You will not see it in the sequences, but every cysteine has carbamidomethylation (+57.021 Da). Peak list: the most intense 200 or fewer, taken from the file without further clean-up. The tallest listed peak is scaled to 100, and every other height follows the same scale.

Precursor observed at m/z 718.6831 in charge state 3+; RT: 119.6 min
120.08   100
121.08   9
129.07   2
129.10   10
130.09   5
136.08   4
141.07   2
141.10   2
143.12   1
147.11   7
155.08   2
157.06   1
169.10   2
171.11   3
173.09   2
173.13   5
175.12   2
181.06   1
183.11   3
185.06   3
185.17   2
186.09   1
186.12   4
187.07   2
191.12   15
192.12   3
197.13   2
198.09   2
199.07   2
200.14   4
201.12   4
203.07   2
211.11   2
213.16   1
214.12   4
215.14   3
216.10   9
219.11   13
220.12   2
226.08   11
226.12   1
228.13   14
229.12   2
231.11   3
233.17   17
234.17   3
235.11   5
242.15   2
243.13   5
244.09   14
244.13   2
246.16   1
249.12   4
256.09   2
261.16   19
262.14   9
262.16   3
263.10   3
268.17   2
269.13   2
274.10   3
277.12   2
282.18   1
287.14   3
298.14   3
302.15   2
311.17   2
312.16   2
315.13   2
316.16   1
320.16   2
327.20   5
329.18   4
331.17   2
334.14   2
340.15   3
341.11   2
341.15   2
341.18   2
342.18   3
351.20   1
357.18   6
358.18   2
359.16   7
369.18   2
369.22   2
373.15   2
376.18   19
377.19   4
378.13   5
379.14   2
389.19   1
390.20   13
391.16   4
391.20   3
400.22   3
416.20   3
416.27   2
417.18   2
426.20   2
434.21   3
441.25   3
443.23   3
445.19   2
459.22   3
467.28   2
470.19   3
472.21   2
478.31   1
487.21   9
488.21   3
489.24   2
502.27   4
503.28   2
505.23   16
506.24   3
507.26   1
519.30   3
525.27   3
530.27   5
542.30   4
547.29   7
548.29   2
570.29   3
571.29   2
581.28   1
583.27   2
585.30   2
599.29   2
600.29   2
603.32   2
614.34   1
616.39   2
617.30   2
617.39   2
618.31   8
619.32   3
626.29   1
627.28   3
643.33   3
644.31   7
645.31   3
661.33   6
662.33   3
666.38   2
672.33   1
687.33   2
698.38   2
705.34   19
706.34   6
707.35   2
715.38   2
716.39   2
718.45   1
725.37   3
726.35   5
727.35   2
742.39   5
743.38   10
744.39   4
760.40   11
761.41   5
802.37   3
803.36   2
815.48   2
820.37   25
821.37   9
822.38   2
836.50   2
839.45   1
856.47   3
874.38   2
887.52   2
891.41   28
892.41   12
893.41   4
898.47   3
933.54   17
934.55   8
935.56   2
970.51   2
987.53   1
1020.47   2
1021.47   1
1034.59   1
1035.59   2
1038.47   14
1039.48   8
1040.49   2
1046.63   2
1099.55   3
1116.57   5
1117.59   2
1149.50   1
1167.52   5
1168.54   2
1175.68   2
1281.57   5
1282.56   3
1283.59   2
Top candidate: FATNLNVLNEFADSLENDK
Confidence: 99%
Other possibilities: nothing close
Chemical formula: C94H144N24O34
Calculated mass: 2153.0277 Da
Precursor mass error: -0.1 ppm
Bond coverage: 17 of 18
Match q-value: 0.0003
Precursor neutral mass: 2153.027 Da
What each peak is: 120.08 Imm-F, 121.08 Imm-F M+1, 129.10 y1-H2O, 130.09 y1-NH3, 147.11 y1, 155.08 int(AT-H2O), 173.09 int(AT), 173.13 int(SL-CO), 183.11 int(SL-H2O), 185.06 int(DS-H2O), 185.17 int(VL-CO), 186.12 int(NV-CO), 187.07 int(AD), 191.12 a2, 192.12 a2 M+1, 198.09 int(TN-H2O), 200.14 int(NL-CO), 201.12 int(SL), 203.07 int(DS), 213.16 int(VL), 214.12 int(NV), 215.14 int(LE-CO), 216.10 int(TN), 219.11 b2, 220.12 b2 M+1, 226.08 int(NE-H2O), 228.13 int(NL), 243.13 int(LE), 244.09 int(NE), 244.13 y2-H2O, 249.12 int(EF-CO), 256.09 int(ADS-H2O), 262.14 y2, 269.13 int(ATN-H2O), 274.10 int(ADS), 277.12 int(EF), 287.14 int(ATN), 302.15 b3-H2O, 311.17 int(TNL-H2O), 320.16 b3, 327.20 int(LNV), 329.18 int(TNL), 334.14 int(FAD), 342.18 int(NLN), 357.18 int(LNE), 358.18 int(LNE) M+1, 359.16 y3-NH3, 373.15 int(NEF-H2O), 376.18 y3, 377.19 y3 M+1, 391.16 int(NEF), 400.22 int(ATNL), 416.20 b4-H2O, 417.18 b4-NH3, 434.21 b4, 443.23 int(TNLN), 472.21 int(LEND), 487.21 y4-H2O, 505.23 y4, 519.30 a5, 530.27 b5-NH3, 547.29 b5, 548.29 b5 M+1, 618.31 y5, 619.32 y5 M+1, 644.31 b6-NH3, 645.31 b6-NH3 M+1, 661.33 b6, 662.33 b6 M+1, 687.33 y6-H2O, 705.34 y6, 706.34 y6 M+1, 707.35 y6 M+2, 742.39 b7-H2O, 743.38 b7-NH3, 760.40 b7, 761.41 b7 M+1, 802.37 y7-H2O, 820.37 y7, 821.37 y7 M+1, 856.47 b8-NH3, 874.38 y8-NH3, 891.41 y8, 892.41 y8 M+1, 893.41 y8 M+2, 970.51 b9-NH3, 987.53 b9, 1020.47 y9-H2O, 1021.47 y9-H2O M+1, 1038.47 y9, 1039.48 y9 M+1, 1099.55 b10-NH3, 1116.57 b10, 1117.59 b10 M+1, 1149.50 y10-H2O, 1167.52 y10, 1281.57 y11

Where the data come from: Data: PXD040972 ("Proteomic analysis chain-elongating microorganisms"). Experimental condition: organism: Clostridium kluyveri-dominated enrichment culture; material: cell pellet; medium: mineral medium. The proteins were cleaved with trypsin. Fragmentation: HCD; instrument: Q Exactive.